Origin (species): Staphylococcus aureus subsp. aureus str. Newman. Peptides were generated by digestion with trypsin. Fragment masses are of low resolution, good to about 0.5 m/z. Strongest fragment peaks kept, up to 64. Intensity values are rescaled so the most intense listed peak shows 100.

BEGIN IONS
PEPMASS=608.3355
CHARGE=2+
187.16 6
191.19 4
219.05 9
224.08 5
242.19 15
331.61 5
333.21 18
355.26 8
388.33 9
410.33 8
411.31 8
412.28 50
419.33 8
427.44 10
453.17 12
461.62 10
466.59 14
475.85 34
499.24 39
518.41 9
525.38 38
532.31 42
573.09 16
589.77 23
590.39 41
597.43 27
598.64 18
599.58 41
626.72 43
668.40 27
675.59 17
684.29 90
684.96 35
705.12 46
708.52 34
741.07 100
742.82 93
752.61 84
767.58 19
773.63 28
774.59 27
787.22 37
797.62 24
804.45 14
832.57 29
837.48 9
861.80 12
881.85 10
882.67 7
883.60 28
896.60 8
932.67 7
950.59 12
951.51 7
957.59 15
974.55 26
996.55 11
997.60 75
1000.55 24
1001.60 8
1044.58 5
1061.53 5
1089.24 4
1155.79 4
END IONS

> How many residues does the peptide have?
A total of 11 residues.

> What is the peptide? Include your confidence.
AFNMNLIGLSK(+8)
Reliability: high

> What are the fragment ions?
* 191.19 = a2
* 219.05 = b2
* 224.08 = y2-H2O
* 242.19 = y2
* 333.21 = b3
* 355.26 = y3
* 412.28 = y4
* 499.24 = y9++
* 525.38 = y5
* 573.09 = y10++
* 599.58 = parent-H2O++
* 752.61 = y7
* 804.45 = b7
* 883.60 = y8
* 957.59 = b9-NH3
* 974.55 = b9
* 997.60 = y9
* 1044.58 = b10-NH3
* 1061.53 = b10

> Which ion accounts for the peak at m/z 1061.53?
The signal at m/z 1061.53 corresponds to b10, namely the first 10 residues (AFNMNLIGLS), charge 1+.

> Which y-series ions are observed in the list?
y2, y3, y4, y5, y7, y8, y9 and y10.

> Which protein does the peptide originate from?
D-isomer specific 2-hydroxyacid dehydrogenase family protein (NWMN_1754, A0A0H3KDL7), residues 158 to 168.

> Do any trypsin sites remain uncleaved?
Zero.